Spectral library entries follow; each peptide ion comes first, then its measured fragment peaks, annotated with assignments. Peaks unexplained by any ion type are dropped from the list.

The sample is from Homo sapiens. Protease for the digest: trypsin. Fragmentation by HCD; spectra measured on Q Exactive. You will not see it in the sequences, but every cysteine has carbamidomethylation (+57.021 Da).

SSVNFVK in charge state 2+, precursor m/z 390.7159
120.081 ... 7% "imm(F)"; 129.102 ... 37% "y1-H2O+"; 130.086 ... 38% "y1-NH3+"; 147.076 ... 35% "a2+"; 147.113 ... 100% "y1+"
157.061 ... 3% "b2-H2O+"; 159.113 ... 12% "int SV-CO"; 169.097 ... 3% "int SV-H2O"; 175.071 ... 19% "b2+"; 187.108 ... 4% "int SV"
214.118 ... 15% "int VN"; 228.170 ... 2% "y2-H2O+"; 234.124 ... 8% "int NF-CO"; 246.181 ... 15% "y2+"; 256.129 ... 5% "b3-H2O+"
262.118 ... 11% "int NF"; 283.140 ... 2% "int SVN-H2O"; 301.150 ... 7% "int SVN"; 361.186 ... 30% "int VNF"; 393.249 ... 12% "y3+"
448.217 ... 6% "int SVNF"; 460.254 ... 2% "int VNFV"; 490.265 ... 8% "y4-NH3+"; 507.292 ... 34% "y4+"; 606.360 ... 41% "y5+"
675.381 ... 3% "y6-H2O+"; 693.391 ... 18% "y6+"
Chance of being right: 99%

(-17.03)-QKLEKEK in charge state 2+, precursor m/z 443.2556
101.108 ... 2% "imm(K)"; 102.055 ... 3% "imm(E)"; 129.102 ... 100% "y1-H2O+"; 130.086 ... 17% "y1-NH3+"; 147.112 ... 19% "y1+"
222.123 ... 14% "b2-H2O+"; 223.107 ... 5% "b2-NH3+"; 240.134 ... 58% "b2+"; 243.134 ... 3% "int LE"; 258.144 ... 17% "y2-H2O+"
276.155 ... 15% "y2+"; 325.223 ... 4% "a3+"; 335.207 ... 18% "b3-H2O+"; 353.218 ... 20% "b3+"; 361.197 ... 1% "b6-H2O++"
369.176 ... 6% "int EKE-H2O"; 371.228 ... 4% "int KLE"; 386.240 ... 5% "y3-H2O+"; 387.187 ... 6% "int EKE"; 387.739 ... 1% "y6++"
404.249 ... 22% "y3+"; 434.249 ... 18% "precursor-H2O++"; 434.745 ... 9% "precursor-NH3++"; 454.266 ... 3% "a4+"; 464.250 ... 5% "b4-H2O+"
482.260 ... 15% "b4+"; 500.271 ... 10% "int LEKE"; 515.281 ... 12% "y4-H2O+"; 533.292 ... 25% "y4+"; 610.354 ... 9% "b5+"
628.366 ... 6% "y5-H2O+"; 646.375 ... 37% "y5+"; 711.401 ... 2% "a6+"; 721.386 ... 10% "b6-H2O+"; 739.395 ... 9% "b6+"
Chance of being right: 99%

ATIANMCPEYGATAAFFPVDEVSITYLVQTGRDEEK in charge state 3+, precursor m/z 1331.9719
120.081 ... 6% "imm(F)"; 173.092 ... 6% "b2+"; 227.102 ... 6% "int PE"; 268.165 ... 28% "b3-H2O+"; 286.176 ... 12% "b3+"
299.171 ... 8% "int IAN"; 317.127 ... 8% "int ANM"; 357.213 ... 12% "b4+"; 387.132 ... 6% "int CPE"; 390.165 ... 7% "int PEY"
406.121 ... 8% "int NMC"; 441.198 ... 8% "int PVDE"; 454.228 ... 20% "b5-NH3+"; 471.256 ... 12% "b5+"; 518.223 ... 6% "int PEYGA"
584.285 ... 11% "b6-H2O+"; 585.268 ... 12% "b6-NH3+"; 602.297 ... 26% "b6+"; 733.347 ... 12% "y6+"; 744.315 ... 11% "b7-H2O+"
745.301 ... 12% "b7-NH3+"; 762.326 ... 11% "b7+"; 834.395 ... 13% "y7+"; 962.452 ... 22% "y8+"; 1061.519 ... 18% "y9+"
1089.549 ... 32% "y19++"; 1163.081 ... 13% "y20++"; 1163.583 ... 27% "y20++ 13C"; 1174.608 ... 14% "y10+"; 1236.614 ... 9% "y21++"
1272.130 ... 9% "y22++"; 1272.637 ... 17% "y22++ 13C"; 1307.657 ... 8% "y23++"; 1337.668 ... 13% "y11+"; 1358.177 ... 8% "y24++"
1358.678 ... 18% "y24++ 13C"; 1422.205 ... 15% "y26++"; 1422.708 ... 35% "y26++ 13C"; 1438.716 ... 22% "y12+"; 1608.282 ... 10% "y29-NH3++"
1616.790 ... 27% "y29++"; 1617.287 ... 100% "y29++ 13C"; 1638.835 ... 13% "y14+"; 1696.800 ... 6% "y30++"; 1866.940 ... 8% "y16+"
2178.097 ... 16% "y19+"
Chance of being right: 99%

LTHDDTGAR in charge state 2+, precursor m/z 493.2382
110.071 ... 37% "imm(H)"; 158.092 ... 3% "y1-NH3+"; 175.119 ... 7% "y1+"; 187.144 ... 10% "a2+"; 215.139 ... 4% "b2+"
239.113 ... 11% "int TH"; 253.093 ... 8% "int HD"; 303.177 ... 2% "y3+"; 334.187 ... 5% "b3-H2O+"; 352.197 ... 4% "b3+"
354.140 ... 3% "int THD"; 368.119 ... 3% "int HDD"; 377.166 ... 4% "y7-H2O++"; 386.172 ... 100% "y7++"; 404.224 ... 27% "y4+"
427.689 ... 6% "y8-H2O++"; 436.695 ... 36% "y8++"; 469.167 ... 3% "int THDD"; 519.251 ... 22% "y5+"; 634.277 ... 68% "y6+"
771.335 ... 31% "y7+"; 872.380 ... 8% "y8+"
Chance of being right: 99%

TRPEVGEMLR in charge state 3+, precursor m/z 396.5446
102.055 ... 11% "imm(E)"; 104.053 ... 7% "imm(M)"; 158.092 ... 9% "y1-NH3+"; 159.076 ... 9% "int GE-CO"; 175.119 ... 42% "y1+"
187.071 ... 12% "int GE"; 199.107 ... 10% "int PE-CO"; 217.135 ... 6% "int ML-CO"; 227.103 ... 9% "int PE"; 241.129 ... 24% "b2-NH3+"
245.129 ... 5% "int ML"; 258.156 ... 21% "b2+"; 271.176 ... 6% "y2-NH3+"; 288.202 ... 18% "y2+"; 318.111 ... 6% "int GEM"
355.208 ... 6% "b3+"; 419.242 ... 49% "y3+"; 456.255 ... 21% "a4+"; 484.250 ... 100% "b4+"; 530.274 ... 7% "y4-H2O+"
548.285 ... 18% "y4+"; 555.323 ... 10% "a5+"; 583.320 ... 11% "b5+"; 587.296 ... 9% "y5-H2O+"; 605.306 ... 67% "y5+"
612.344 ... 4% "a6+"; 640.338 ... 15% "b6+"; 704.378 ... 4% "y6+"; 769.382 ... 7% "b7+"
Chance of being right: 99%